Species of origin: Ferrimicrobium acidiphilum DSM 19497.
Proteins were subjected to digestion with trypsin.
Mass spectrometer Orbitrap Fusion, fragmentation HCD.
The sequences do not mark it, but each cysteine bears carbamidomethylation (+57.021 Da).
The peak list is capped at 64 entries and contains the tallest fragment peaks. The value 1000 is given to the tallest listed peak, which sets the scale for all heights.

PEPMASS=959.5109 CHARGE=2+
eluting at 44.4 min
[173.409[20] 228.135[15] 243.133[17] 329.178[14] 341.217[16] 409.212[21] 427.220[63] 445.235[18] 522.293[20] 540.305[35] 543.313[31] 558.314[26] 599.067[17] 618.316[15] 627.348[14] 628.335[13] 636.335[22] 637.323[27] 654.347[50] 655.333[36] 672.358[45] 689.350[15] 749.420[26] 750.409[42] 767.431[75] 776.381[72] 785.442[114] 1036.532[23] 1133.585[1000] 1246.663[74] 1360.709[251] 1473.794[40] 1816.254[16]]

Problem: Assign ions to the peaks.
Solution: {"y6": 618.316, "y7 +A": 689.350, "y8 +S": 776.381, "y10 +FI": 1036.532, "y11 +P": 1133.585, "y12 +I": 1246.663, "y13 +N": 1360.709, "y14 +I": 1473.794, "b2 +LE": 243.133, "b4 +TT": 445.235, "b5 +I": 558.314, "b6 +N": 672.358, "b7 +I": 785.442, "b4-H2O": 427.220, "b5-H2O": 540.305, "b6-H2O": 654.347, "b6-NH3": 655.333, "b7-H2O": 767.431, "IN internal": 228.135, "INI internal": 341.217}

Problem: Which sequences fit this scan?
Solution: LETTINIPFISATSEGPK, 0.99

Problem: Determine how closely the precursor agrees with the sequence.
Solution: With a calculated m/z of 959.5120, the error comes to -1.2 ppm.

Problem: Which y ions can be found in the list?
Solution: y6, y7, y8, y10, y11, y12, y13 and y14.

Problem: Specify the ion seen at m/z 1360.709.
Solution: m/z 1360.709 represents y13, namely the last 13 residues (NIPFISATSEGPK), charge 1+.